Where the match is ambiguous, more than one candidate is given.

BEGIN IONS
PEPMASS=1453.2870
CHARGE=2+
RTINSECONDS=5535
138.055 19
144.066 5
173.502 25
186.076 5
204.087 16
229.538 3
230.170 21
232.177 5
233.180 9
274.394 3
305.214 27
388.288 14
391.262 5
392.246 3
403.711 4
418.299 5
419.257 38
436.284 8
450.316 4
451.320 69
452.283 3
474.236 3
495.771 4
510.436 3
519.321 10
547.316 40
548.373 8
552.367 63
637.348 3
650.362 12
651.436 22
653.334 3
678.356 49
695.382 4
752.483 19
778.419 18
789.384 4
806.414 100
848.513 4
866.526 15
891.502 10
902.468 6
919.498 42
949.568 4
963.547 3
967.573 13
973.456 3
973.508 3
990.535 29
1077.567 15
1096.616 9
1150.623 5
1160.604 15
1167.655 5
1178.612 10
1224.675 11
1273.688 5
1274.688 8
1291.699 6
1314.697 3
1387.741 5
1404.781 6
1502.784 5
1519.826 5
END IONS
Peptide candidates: {"[+304.2071]-NQMQIASTLLNYGAETNTVTK[+304.2071]": 0.99}
PTMs: a TMTpro tag on the N-terminus and a TMTpro tag on K21
Molecular formula: C113[13C]14H211N29[15N]4O41S
Error: +2.8 ppm
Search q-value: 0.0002
Observed mass: 2904.559 Da
Residues the ladder does not order: none
Peak labels: 305.214 = intact tag, 391.262 = a1, 419.257 = b1, 451.320 = y1, 519.321 = a2, 547.316 = b2, 552.367 = y2, 650.362 = a3, 651.436 = y3, 678.356 = b3, 752.483 = y4, 778.419 = a4, 789.384 = b4-NH3, 806.414 = b4, 848.513 = y5-H2O, 866.526 = y5, 891.502 = a5, 902.468 = b5-NH3, 919.498 = b5, 949.568 = y6-H2O, 967.573 = y6, 973.508 = b6-NH3, 990.535 = b6, 1077.567 = b7, 1096.616 = y7, 1150.623 = y8-NH3, 1160.604 = b8-H2O, 1167.655 = y8, 1178.612 = b8, 1224.675 = y9, 1273.688 = b9-H2O, 1274.688 = b9-H2O isotope, 1291.699 = b9, 1387.741 = y10, 1404.781 = b10

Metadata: Sample: Rattus norvegicus. Sample conditions: material: whole brain. Protein digestion was performed with trypsin. Note that the data were acquired on Orbitrap Fusion with HCD fragmentation.